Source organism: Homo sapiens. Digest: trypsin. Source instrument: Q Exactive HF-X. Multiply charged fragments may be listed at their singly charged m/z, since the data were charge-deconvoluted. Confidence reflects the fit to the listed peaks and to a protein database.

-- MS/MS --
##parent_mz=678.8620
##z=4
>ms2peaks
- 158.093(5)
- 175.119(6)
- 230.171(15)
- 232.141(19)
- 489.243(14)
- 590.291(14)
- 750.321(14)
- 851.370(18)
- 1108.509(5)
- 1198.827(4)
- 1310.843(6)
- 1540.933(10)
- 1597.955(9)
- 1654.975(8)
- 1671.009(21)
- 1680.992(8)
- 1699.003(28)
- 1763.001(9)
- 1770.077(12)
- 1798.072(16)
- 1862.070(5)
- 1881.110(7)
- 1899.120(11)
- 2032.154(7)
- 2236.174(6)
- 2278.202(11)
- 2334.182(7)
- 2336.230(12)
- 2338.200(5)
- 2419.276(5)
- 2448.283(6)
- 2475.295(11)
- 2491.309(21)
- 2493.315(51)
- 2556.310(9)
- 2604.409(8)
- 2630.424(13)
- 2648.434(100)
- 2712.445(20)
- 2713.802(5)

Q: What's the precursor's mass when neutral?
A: Neutral mass: 2711.419 Da; formula: (m/z − 1.00728) × 4.

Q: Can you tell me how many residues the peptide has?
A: 19 residues in total.

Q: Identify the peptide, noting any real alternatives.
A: [+229.1629]-M[+15.9949]GPK[+229.1629]K[+229.1629]ETEGTVTC[+57.0215]TGAEGR [near certain, 99%]

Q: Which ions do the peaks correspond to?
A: y(1)-NH3 = 158.093, y(1) = 175.119, whole tag = 230.171, y(2) = 232.141, y(5) = 489.243, y(6) = 590.291, y(7) = 750.321, y(8) = 851.370, y(11) = 1108.509, b(6)-CH4SO = 1310.843, b(8)-CH4SO = 1540.933, b(9)-CH4SO = 1597.955, b(10)-CH4SO = 1699.003, b(10) = 1763.001, b(11)-CH4SO = 1798.072, b(11) = 1862.070, b(12)-CH4SO = 1899.120, y(18) = 2336.230, prec = 2712.445

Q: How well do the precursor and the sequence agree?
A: Theoretical m/z 678.8620; mass error -0.1 ppm.

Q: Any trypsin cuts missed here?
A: 2 skipped, after K4 and K5.

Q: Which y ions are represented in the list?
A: y1, y2, y5, y6, y7, y8, y11 and y18.